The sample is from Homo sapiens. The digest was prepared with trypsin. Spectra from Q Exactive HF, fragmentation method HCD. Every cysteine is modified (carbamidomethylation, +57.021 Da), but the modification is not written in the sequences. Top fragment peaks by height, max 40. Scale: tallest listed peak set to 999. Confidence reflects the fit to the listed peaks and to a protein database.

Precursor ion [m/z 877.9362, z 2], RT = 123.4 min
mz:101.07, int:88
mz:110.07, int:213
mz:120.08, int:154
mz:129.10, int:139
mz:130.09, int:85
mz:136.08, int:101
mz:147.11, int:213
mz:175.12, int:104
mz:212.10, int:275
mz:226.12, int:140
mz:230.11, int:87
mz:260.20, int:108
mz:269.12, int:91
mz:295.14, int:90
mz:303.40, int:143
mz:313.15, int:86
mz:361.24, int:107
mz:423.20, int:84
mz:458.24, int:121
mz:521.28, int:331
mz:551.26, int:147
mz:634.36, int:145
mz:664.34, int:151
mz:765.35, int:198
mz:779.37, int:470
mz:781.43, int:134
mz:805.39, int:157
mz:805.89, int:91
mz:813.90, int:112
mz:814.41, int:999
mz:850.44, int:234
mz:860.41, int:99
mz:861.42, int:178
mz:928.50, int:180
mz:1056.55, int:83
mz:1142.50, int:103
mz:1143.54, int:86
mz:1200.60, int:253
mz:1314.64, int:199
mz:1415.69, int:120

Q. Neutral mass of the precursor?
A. Applying (m/z − 1.00728) × 2 yields 1753.858 Da.

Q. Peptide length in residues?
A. Number of residues: 16.

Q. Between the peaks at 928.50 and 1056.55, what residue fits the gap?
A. The two peaks differ by 128.05; this matches glutamine (Q), residue mass 128.06.

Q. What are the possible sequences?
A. {"AGPNTNGSQFFICTIK": 0.90}

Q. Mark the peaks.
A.
101.07: a2+
120.08: immonium F
129.10: y1-H2O+
130.09: y1-NH3+
147.11: y1+
226.12: b3+
260.20: y2+
269.12: internal GPN
295.14: internal PNT-H2O
313.15: internal PNT
361.24: y3+
423.20: b5-H2O+
521.28: y4+
634.36: y5+
781.43: y6+
805.39: y14-NH3++
813.90: y14++
928.50: y7+
1056.55: y8+
1200.60: y10+
1314.64: y11+
1415.69: y12+

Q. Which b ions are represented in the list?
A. b3.

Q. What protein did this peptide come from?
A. Peptidyl-prolyl cis-trans isomerase F, mitochondrial (PPIF, P30405), residues 145 to 160.

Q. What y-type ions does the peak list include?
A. y1, y2, y3, y4, y5, y6, y7, y8, y10, y11, y12 and y14.

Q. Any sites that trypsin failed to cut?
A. No site was missed.